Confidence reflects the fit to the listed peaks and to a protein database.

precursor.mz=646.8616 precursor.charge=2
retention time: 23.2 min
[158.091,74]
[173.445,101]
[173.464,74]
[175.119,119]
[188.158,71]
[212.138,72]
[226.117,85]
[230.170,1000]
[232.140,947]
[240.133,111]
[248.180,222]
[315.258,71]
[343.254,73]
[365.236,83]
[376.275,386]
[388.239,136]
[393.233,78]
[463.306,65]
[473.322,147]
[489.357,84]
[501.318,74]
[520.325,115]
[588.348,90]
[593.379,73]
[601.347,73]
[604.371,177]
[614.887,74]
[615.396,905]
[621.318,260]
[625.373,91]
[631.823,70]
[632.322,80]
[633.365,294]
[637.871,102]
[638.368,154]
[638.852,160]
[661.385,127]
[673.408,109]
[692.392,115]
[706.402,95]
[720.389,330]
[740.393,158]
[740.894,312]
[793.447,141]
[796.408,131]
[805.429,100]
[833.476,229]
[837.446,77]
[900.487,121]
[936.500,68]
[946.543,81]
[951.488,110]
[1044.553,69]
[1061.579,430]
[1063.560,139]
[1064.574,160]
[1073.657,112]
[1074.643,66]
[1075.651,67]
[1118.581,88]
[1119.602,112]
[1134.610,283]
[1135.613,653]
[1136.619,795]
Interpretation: [+229.1629]-YNNVLLDGR
Posterior probability: 99%
Modifications: a TMT 6/10/11-plex tag on the N-terminus
Calculated monoisotopic mass: 1291.7087 Da
Precursor mass error: -0.1 ppm
Matched intensity: 32%
Backbone bonds with an ion: 6 of 8
Precursor neutral mass: 1291.709 Da
Residues whose order the peaks leave open: L6-D7
Fragment assignments: 230.170 -> intact tag | 232.140 -> y_2 | 1061.579 -> b_7 | 720.389 -> b_4 | 621.318 -> b_3 | 833.476 -> b_5 | 900.487 -> y_8 | 175.119 -> y_1 | 692.392 -> a_4 | 365.236 -> a_1 | 393.233 -> b_1 | 158.091 -> y_1-NH3 | 1044.553 -> b_7-NH3

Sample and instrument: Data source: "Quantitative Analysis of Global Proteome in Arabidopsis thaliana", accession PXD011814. Sample origin: Arabidopsis thaliana. Digestion enzyme: trypsin. Instrument: Q Exactive (fragmentation by HCD).